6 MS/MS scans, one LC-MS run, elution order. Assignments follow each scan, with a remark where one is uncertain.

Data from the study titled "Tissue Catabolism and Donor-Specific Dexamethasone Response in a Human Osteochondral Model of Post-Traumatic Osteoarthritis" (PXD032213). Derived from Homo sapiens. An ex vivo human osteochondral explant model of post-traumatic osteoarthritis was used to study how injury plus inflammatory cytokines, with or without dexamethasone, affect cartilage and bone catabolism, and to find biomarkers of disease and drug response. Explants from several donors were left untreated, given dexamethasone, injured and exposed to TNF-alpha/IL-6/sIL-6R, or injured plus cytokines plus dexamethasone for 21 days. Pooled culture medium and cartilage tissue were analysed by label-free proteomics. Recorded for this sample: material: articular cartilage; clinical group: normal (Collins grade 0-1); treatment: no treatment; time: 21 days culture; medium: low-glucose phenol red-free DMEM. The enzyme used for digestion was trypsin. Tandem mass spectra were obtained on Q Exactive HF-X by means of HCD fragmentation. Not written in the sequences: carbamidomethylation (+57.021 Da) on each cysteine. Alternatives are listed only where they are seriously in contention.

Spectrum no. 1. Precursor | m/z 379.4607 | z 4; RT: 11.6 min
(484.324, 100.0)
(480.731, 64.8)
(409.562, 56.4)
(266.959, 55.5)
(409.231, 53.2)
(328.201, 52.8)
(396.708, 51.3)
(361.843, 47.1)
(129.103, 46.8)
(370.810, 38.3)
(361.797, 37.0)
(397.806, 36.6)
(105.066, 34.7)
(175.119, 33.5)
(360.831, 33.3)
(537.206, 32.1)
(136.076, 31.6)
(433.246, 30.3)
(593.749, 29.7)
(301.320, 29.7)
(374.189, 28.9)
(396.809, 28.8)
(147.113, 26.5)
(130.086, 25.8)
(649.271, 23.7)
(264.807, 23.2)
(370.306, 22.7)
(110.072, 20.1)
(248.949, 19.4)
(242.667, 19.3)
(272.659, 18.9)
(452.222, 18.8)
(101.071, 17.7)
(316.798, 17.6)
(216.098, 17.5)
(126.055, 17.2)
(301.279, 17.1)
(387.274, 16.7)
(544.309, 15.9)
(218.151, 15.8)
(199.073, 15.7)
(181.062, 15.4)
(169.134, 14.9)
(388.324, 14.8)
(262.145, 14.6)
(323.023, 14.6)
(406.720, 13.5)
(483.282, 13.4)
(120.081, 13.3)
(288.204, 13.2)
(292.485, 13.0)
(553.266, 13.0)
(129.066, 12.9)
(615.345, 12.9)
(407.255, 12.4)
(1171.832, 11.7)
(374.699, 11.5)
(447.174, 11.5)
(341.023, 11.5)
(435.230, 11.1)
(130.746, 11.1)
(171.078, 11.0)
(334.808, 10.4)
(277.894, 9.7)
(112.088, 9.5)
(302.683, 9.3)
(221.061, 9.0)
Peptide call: RLHHACQGAPVLR, probability 0.99
Mods: only the fixed ones | Monoisotopic mass: 1513.8048 Da | Measured neutral mass: 1513.814 Da
Peak assignments:
- Q immonium, 101.071
- H immonium, 110.072
- R-NH3 immonium, 112.088
- y(1), 175.119
- y(4)²⁺, 242.667
- b(4)²⁺, 272.659
- y(2), 288.204
- y(3), 387.274
- b(3), 407.255
- b(7)²⁺, 452.222
- b(8)²⁺, 480.731
- y(4), 484.324
- b(4), 544.309
- b(5), 615.345

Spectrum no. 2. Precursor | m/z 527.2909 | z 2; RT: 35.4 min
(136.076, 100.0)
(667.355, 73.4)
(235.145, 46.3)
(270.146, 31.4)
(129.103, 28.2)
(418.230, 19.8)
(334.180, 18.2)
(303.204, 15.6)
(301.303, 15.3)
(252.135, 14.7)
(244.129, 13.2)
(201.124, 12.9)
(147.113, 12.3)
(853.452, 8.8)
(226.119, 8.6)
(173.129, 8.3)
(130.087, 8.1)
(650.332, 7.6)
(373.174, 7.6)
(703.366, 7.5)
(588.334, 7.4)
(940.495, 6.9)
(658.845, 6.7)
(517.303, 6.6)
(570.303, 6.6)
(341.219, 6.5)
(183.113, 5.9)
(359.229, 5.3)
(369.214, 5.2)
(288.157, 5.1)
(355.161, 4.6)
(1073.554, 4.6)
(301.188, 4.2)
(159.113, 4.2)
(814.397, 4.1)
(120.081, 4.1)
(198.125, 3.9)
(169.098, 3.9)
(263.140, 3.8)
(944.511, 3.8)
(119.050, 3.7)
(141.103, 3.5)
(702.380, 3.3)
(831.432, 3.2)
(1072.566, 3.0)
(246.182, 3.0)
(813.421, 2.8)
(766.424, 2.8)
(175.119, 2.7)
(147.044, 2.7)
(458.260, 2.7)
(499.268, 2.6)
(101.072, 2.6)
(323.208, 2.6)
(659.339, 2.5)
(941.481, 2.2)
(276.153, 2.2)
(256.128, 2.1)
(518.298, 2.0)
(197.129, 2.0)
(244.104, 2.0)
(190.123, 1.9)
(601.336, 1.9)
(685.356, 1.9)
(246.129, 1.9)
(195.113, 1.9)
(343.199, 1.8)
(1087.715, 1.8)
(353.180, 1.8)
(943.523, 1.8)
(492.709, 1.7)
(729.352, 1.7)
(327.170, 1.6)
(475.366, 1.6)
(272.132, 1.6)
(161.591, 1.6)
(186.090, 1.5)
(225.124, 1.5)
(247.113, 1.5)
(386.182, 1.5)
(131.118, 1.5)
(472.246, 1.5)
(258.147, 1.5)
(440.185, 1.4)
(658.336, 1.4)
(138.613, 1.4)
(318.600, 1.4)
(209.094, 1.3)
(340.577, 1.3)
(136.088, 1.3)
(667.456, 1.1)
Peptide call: ISSVPAINN[Ammonia-loss]R, probability 0.40; alternatively ISSVPAIN[Ammonia-loss]NR, probability 0.30
Measured neutral mass: 1052.567 Da
Peak assignments (best match):
- a(2), 173.129
- y(1), 175.119
- b(2)-H2O, 183.113
- b(2), 201.124
- b(3)-H2O, 270.146
- y(2), 272.132
- b(3), 288.157
- y(6)²⁺, 334.180
- b(4)-H2O, 369.214
- y(3), 386.182
- y(8)-H2O²⁺, 418.230
- y(4), 499.268
- y(5), 570.303
- y(6)-NH3, 650.332
- y(6), 667.355
- y(7), 766.424
- y(8), 853.452
- y(9), 940.495

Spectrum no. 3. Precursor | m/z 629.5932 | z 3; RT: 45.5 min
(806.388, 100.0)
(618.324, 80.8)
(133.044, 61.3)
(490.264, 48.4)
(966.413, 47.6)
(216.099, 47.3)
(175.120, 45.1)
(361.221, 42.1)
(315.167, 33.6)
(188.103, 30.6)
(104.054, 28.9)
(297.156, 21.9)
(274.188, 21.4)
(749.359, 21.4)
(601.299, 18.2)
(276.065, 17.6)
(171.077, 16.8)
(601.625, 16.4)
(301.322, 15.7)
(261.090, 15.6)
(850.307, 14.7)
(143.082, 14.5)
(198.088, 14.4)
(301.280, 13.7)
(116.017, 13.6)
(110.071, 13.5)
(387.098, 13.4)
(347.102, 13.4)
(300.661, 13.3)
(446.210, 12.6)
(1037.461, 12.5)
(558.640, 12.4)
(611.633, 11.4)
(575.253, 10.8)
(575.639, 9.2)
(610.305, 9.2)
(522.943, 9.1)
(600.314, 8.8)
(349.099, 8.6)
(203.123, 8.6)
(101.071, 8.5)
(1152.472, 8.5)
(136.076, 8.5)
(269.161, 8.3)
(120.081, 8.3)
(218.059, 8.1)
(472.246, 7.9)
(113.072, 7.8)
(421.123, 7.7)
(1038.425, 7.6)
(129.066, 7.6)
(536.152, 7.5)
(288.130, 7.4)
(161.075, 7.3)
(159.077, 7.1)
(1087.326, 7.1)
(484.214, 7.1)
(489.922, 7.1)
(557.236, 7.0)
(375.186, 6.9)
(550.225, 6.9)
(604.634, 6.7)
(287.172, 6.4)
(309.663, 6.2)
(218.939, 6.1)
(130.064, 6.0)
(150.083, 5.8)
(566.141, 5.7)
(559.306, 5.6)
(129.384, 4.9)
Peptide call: NTVMECDACGMQQ[Deamidated]SVR, probability 0.99
Mods: deamidation on Q13 | Monoisotopic mass: 1885.7427 Da | Measured neutral mass: 1885.758 Da
Peak assignments:
- Q immonium, 101.071
- M immonium, 104.054
- C(cam) immonium, 133.044
- y(1), 175.120
- a(2), 188.103
- b(2)-H2O, 198.088
- b(2), 216.099
- int(CG), 218.059
- int(ME), 261.090
- y(2), 274.188
- int(CD), 276.065
- a(3), 287.172
- b(3)-H2O, 297.156
- y(5)-H2O²⁺, 300.661
- y(5)²⁺, 309.663
- b(3), 315.167
- int(CDA), 347.102
- int(CGM), 349.099
- y(3), 361.221
- y(6)²⁺, 375.186
- int(MEC), 421.123
- b(4), 446.210
- y(4)-H2O, 472.246
- y(4), 490.264
- int(MECD), 536.152
- b(5)-H2O, 557.236
- b(5), 575.253
- y(5)-H2O, 600.314
- y(5)-NH3, 601.299
- y(5), 618.324
- y(6), 749.359
- y(7), 806.388
- b(7), 850.307
- y(8), 966.413
- y(9), 1037.461
- y(10), 1152.472

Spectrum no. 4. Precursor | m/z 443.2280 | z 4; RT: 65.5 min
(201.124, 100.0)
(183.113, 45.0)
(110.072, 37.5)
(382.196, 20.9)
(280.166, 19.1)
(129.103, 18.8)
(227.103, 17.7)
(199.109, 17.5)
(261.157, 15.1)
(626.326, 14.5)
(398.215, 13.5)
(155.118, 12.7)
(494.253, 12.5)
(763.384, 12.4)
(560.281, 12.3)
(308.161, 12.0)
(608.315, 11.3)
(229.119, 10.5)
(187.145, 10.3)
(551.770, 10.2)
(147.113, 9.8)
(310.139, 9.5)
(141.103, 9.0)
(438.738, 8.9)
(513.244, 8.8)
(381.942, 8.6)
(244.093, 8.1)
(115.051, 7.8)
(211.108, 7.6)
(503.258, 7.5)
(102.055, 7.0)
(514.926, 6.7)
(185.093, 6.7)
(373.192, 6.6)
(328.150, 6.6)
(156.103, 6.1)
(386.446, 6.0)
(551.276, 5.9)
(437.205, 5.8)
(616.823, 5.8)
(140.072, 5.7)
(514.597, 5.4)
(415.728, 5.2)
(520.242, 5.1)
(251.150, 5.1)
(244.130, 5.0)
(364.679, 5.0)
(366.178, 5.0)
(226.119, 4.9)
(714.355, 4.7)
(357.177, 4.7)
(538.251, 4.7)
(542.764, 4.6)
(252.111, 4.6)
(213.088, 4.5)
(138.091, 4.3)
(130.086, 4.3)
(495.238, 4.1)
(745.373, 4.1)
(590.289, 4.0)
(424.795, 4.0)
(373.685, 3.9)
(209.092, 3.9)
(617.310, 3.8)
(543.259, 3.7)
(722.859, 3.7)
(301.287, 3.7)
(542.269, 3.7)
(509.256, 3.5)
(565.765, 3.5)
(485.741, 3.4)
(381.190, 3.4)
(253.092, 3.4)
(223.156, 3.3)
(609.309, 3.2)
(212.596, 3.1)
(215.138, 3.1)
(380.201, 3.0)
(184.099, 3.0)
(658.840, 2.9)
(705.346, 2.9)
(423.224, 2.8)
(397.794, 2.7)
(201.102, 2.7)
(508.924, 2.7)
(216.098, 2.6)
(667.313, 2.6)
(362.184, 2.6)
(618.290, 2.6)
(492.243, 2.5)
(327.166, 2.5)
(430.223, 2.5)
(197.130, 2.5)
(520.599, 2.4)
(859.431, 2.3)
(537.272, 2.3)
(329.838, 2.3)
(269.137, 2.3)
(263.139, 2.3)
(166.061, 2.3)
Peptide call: DLPE[Dehydrated]TLNELHLDHNK, probability 0.35; alternatively DLPET[Dehydrated]LNELHLDHNK, probability 0.30; alternatively D[Dehydrated]LPETLNELHLDHNK, probability 0.20
Measured neutral mass: 1768.883 Da
Peak assignments (best match):
- E immonium, 102.055
- H immonium, 110.072
- y(1)-H2O, 129.103
- y(1)-NH3, 130.086
- y(1), 147.113
- int(E[Dehydrated]T-CO), 185.093
- int(TL-CO), 187.145
- int(TL-H2O), 197.130
- a(2), 201.124
- int(PE[Dehydrated]), 209.092
- b(2)-H2O, 211.108
- int(E[Dehydrated]T), 213.088
- int(TL), 215.138
- int(NE-CO), 216.098
- int(LH-CO), 223.156
- b(2), 229.119
- int(NE), 244.093
- y(2)-NH3, 244.130
- int(LH), 251.150
- int(HN), 252.111
- int(DH), 253.092
- y(2), 261.157
- b(3)-H2O, 308.161
- int(PE[Dehydrated]T), 310.139
- int(LNE), 357.177
- int(HLD), 366.178
- y(6)-H2O²⁺, 373.192
- y(6)-NH3²⁺, 373.685
- y(3)-NH3, 381.190
- y(6)²⁺, 382.196
- y(3), 398.215
- int(LPE[Dehydrated]T), 423.224
- y(7)-NH3²⁺, 430.223
- b(4), 437.205
- y(7)²⁺, 438.738
- y(8)-H2O²⁺, 494.253
- y(8)²⁺, 503.258
- y(4), 513.244
- y(13)³⁺, 514.597
- y(13)³⁺ M+1, 514.926
- b(5)-H2O, 520.242
- b(5), 538.251
- y(9)-H2O²⁺, 551.276
- y(9)-NH3²⁺, 551.770
- y(9)²⁺, 560.281
- y(5)-H2O, 608.315
- y(10)²⁺, 616.823
- y(5), 626.326
- y(11)-NH3²⁺, 658.840
- y(12)-NH3²⁺, 714.355
- y(12)²⁺, 722.859
- y(6)-H2O, 745.373
- y(6), 763.384

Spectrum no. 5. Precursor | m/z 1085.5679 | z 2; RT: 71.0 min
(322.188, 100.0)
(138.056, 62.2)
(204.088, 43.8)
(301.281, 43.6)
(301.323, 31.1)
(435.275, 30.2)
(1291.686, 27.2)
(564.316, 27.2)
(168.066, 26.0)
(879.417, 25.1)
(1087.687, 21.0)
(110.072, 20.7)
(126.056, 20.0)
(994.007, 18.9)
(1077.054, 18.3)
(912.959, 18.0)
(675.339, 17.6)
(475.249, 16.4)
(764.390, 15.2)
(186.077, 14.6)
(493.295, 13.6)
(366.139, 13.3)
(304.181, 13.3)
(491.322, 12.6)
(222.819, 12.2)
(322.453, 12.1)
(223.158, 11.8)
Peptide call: AIHIQ[Deamidated]AEN[Deamidated]GPHLLVEAEQAK, probability 0.90
Mods: deamidation on Q5 and deamidation on N8 | Monoisotopic mass: 2169.1066 Da | Measured neutral mass: 2169.121 Da
Peak assignments:
- H immonium, 110.072
- b(3)-H2O, 304.181
- b(3), 322.188
- b(4), 435.275
- y(4), 475.249
- b(5), 564.316
- y(6), 675.339
- b(7), 764.390
- b(8), 879.417
- b(17)²⁺, 912.959
- parent-NH3²⁺, 1077.054
- y(12), 1291.686

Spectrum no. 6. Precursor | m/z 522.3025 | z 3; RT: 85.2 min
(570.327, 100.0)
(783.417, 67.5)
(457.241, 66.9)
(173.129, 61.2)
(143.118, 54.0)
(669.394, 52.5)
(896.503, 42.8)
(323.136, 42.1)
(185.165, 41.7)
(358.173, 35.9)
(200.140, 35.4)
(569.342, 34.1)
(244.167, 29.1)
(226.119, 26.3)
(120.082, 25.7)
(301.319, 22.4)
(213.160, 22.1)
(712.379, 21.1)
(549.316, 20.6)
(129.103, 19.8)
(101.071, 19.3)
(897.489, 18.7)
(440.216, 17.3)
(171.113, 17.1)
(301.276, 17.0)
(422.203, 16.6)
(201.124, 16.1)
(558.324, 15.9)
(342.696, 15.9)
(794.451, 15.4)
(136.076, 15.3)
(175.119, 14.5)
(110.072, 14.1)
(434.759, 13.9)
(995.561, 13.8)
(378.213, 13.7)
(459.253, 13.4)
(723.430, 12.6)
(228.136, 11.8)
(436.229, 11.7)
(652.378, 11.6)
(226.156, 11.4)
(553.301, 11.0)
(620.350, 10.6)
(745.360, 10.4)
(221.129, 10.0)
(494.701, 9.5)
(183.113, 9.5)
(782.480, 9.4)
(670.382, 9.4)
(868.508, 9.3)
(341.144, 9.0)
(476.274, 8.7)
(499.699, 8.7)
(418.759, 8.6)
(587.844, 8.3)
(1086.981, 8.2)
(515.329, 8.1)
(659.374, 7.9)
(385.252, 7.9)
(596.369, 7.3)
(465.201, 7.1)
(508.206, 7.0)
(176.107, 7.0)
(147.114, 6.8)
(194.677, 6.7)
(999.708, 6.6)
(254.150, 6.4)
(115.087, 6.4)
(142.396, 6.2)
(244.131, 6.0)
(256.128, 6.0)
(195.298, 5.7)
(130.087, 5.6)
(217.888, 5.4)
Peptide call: GLQHLYALVLVNN[Ammonia-loss]K, probability 0.65; alternatively GLQHLYALVLVN[Ammonia-loss]NK, probability 0.10
Measured neutral mass: 1563.886 Da
Peak assignments (best match):
- Q immonium, 101.071
- H immonium, 110.072
- y(1)-H2O, 129.103
- y(1)-NH3, 130.087
- Y immonium, 136.076
- a(2), 143.118
- y(1), 147.114
- b(2), 171.113
- int(LV-CO), 185.165
- int(LV), 213.160
- y(2)-H2O, 226.119
- y(2), 244.131
- y(3)-NH3, 341.144
- y(3), 358.173
- b(4), 436.229
- y(4)-NH3, 440.216
- y(4), 457.241
- b(5), 549.316
- y(5)-NH3, 553.301
- y(5), 570.327
- y(6), 669.394
- b(6), 712.379
- y(7), 782.480
- b(7), 783.417
- a(8), 868.508
- b(8), 896.503
- b(9), 995.561